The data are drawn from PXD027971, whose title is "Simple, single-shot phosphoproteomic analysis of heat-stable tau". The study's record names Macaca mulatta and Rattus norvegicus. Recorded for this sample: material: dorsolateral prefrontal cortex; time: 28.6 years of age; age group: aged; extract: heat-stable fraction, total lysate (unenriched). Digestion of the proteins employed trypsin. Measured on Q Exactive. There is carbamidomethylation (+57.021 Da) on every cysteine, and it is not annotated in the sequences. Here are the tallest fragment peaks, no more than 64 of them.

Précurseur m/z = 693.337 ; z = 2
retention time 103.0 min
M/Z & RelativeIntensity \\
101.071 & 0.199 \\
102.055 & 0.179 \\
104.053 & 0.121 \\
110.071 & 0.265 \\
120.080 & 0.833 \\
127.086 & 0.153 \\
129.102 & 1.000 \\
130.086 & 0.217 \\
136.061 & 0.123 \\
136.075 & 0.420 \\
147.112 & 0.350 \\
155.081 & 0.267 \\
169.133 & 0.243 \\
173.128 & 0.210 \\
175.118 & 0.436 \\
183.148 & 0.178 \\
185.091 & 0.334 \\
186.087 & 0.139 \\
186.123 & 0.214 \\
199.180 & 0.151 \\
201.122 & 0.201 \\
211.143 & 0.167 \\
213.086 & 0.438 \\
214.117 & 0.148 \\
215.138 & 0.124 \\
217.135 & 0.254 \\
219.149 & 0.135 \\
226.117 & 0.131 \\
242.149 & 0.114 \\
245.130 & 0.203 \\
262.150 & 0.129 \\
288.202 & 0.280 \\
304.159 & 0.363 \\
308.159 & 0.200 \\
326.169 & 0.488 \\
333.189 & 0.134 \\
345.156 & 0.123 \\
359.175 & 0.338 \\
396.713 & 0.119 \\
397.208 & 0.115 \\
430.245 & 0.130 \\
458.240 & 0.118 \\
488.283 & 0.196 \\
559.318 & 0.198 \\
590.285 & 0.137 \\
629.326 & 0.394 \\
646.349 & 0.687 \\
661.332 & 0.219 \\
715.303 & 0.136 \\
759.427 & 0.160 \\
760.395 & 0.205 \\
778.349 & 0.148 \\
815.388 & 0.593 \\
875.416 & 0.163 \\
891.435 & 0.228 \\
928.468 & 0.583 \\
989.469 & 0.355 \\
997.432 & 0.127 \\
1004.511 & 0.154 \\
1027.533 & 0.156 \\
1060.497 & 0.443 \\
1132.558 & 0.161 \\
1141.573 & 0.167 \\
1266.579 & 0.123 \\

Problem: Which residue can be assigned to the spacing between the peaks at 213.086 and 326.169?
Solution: Delta = 113.083; match: leucine or isoleucine (L/I) (residue mass 113.084).

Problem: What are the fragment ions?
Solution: 147.11: y1, 333.19: y2, 590.29: y4, 661.33: y5, 760.40: y6, 875.42: y7, 989.47: y8, 1060.50: y9, 213.09: b2, 326.17: b3, 397.21: b4, 129.10: y1-H2O, 130.09: y1-NH3, 308.16: b3-H2O, 185.09: a2, 101.07: imm Q, 102.06: imm E

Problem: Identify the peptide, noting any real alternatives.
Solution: DPLANDVAEQWK [99%]

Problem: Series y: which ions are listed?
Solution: y1, y2, y4, y5, y6, y7, y8 and y9.

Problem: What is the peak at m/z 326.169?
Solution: The peak at m/z 326.169 is assigned to b3, which represents the first 3 residues (DPL), charge 1+.